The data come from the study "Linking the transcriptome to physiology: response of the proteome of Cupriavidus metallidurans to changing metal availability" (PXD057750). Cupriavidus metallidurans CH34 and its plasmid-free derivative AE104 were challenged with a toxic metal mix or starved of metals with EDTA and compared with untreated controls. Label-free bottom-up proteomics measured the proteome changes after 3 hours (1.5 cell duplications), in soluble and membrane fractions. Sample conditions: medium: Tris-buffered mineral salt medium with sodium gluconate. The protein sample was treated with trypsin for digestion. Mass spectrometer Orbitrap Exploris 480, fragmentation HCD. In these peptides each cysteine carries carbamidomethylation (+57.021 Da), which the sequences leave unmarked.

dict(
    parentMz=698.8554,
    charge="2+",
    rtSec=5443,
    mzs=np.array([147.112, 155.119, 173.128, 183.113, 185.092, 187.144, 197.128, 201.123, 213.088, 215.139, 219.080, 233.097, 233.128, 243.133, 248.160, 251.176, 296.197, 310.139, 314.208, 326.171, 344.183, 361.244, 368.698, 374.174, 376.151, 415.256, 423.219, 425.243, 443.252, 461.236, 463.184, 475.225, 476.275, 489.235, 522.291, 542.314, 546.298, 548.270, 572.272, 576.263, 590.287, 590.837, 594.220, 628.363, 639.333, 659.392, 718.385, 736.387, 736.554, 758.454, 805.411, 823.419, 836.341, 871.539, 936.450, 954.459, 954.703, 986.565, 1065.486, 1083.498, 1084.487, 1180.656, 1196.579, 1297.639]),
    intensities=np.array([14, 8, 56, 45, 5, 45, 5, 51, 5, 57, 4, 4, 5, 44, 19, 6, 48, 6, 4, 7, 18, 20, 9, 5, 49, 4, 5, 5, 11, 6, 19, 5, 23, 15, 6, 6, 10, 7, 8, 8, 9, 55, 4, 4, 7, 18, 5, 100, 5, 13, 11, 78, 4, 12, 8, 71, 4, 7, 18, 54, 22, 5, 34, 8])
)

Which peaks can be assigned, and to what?
y1+ (147.112); y2+ (248.160); y3+ (361.244); y4+ (476.275); y5+ (639.333); y6+ (736.387); y6++ (368.698); y7+ (823.419); y8+ (954.459); y9+ (1083.498); y10+ (1196.579); y11+ (1297.639); b2+ (201.123); b3+ (314.208); b4+ (443.252); y6-H2O+ (718.385); y7-H2O+ (805.411); y8-H2O+ (936.450); y9-H2O+ (1065.486); y10-NH3++ (590.287); b2-H2O+ (183.113); b3-H2O+ (296.197); b4-H2O+ (425.243); a2+ (173.128); a4+ (415.256); int. SP (185.092); int. TL-CO (187.144); int. TL-H2O (197.128); int. TL (215.139); int. MS (219.080); int. LE (243.133); int. TLE-H2O (326.171); int. TLE (344.183); int. LEM (374.174); int. PYD (376.151); int. SPYD (463.184); int. TLEM (475.225); int. PYDL (489.235)

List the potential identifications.
VTLEMSPYDLTK 99%
Looks chimeric with: DTPPDLVLSGINR/2 at m/z 698.88, with y5+ (546.298); y7+ (758.454); y8+ (871.539); y9+ (986.565)